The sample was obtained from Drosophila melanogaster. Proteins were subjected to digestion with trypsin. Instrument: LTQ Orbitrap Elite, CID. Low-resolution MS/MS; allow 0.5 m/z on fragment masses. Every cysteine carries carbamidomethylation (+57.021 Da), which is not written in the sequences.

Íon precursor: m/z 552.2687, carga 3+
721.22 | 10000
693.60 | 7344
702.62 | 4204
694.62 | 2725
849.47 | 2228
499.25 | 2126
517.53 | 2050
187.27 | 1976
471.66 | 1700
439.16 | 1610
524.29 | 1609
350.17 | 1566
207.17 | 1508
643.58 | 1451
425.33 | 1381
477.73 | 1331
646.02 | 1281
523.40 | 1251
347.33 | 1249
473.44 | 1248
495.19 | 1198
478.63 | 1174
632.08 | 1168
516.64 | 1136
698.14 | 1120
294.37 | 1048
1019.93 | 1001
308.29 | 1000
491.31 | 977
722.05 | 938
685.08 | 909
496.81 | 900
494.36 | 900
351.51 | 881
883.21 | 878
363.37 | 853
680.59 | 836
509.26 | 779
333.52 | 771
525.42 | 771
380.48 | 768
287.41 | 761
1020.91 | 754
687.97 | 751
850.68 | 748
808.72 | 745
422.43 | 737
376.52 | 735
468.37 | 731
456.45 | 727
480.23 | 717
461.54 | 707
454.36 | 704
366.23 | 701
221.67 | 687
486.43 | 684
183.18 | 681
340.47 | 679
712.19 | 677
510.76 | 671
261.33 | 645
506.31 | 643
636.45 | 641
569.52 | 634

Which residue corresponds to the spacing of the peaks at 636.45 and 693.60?
The spacing comes out at 57.15. That corresponds to glycine (G), residue mass 57.02.

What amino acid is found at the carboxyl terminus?
Lysine, written K.

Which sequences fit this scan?
QEDAEEFLGYVLNK
Match probability: 0.99

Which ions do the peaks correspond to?
261.33 [y(2)+], 473.44 [y(4)+], 636.45 [y(5)+], 693.60 [y(6)+], 347.33 [y(6)++], 477.73 [y(8)++], 702.62 [b(6)+], 849.47 [b(7)+], 425.33 [b(7)++], 698.14 [b(12)++], 456.45 [y(4)-NH3+], 694.62 [y(6)+ isotope]

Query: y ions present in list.
y2, y4, y5, y6 and y8.

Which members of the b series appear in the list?
b6, b7 and b12.

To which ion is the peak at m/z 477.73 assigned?
Ion y(8)++ is the peak at m/z 477.73: the last 8 residues (FLGYVLNK), charge 2+.